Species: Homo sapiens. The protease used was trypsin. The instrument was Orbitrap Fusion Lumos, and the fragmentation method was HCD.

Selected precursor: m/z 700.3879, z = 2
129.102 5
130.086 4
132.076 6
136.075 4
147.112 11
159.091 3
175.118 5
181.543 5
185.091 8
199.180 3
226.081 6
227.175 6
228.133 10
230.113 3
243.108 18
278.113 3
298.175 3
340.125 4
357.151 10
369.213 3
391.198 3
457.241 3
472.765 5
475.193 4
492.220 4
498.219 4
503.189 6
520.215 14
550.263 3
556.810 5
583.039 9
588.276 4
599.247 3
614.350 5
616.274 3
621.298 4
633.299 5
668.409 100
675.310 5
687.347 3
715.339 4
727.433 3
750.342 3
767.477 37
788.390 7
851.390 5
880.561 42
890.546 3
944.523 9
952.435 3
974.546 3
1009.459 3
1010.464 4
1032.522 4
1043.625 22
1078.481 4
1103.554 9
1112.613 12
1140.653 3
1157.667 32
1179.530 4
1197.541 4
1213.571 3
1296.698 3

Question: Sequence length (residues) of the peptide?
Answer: It has 12 residues.

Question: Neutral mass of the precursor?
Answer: The expression (m/z − 1.00728) × 2 evaluates to 1398.761 Da.

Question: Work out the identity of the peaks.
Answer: imm(Y) (136.075) | y1 (175.118) | int(PS) (185.091) | b2-NH3 (226.081) | b2 (243.108) | int(NY) (278.113) | b3-NH3 (340.125) | b3 (357.151) | int(NYL) (391.198) | a4 (492.220) | b4-NH3 (503.189) | b4 (520.215) | b5-NH3 (616.274) | b5 (633.299) | y6 (668.409) | b6-NH3 (715.339) | y7 (767.477) | y8 (880.561) | y9 (1043.625) | y10 (1157.667)

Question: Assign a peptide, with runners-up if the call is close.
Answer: NQNYLVPSPVLR, probability 99%

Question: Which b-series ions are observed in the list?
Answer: b2, b3, b4 and b5.

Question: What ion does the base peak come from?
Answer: Peak m/z 668.409 -> y6: the last 6 residues (PSPVLR), charge 1+.